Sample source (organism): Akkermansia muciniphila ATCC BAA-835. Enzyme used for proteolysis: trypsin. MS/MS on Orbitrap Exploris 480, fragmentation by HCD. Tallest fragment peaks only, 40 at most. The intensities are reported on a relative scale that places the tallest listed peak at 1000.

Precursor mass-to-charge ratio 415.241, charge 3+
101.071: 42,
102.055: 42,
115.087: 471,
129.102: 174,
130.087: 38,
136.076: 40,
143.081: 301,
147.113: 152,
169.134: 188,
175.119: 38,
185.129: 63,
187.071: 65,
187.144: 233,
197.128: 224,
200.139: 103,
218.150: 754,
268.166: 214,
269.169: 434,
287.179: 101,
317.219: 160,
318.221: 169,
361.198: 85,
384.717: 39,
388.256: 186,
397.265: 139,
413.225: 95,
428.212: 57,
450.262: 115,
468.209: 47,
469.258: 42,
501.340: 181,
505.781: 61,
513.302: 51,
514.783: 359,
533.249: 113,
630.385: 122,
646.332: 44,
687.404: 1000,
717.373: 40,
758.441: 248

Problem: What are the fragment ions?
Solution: 147.113: y1+, 317.219: y3+, 388.256: y4+, 501.340: y5+, 630.385: y6+, 687.404: y7+, 758.441: y8+, 129.102: y1-H2O+, 130.087: y1-NH3+, 102.055: imm. E

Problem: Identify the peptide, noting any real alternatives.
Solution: {"NATKAAGEIAGLK": "99%"}

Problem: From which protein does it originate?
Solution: Chaperone protein DnaK (dnaK, B2UKV6), residues 154 to 166.

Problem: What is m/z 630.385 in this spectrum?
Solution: The ion observed at m/z 630.385 is y6+. It represents the last 6 residues (EIAGLK), charge 1+.

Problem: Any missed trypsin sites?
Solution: 1, after K4.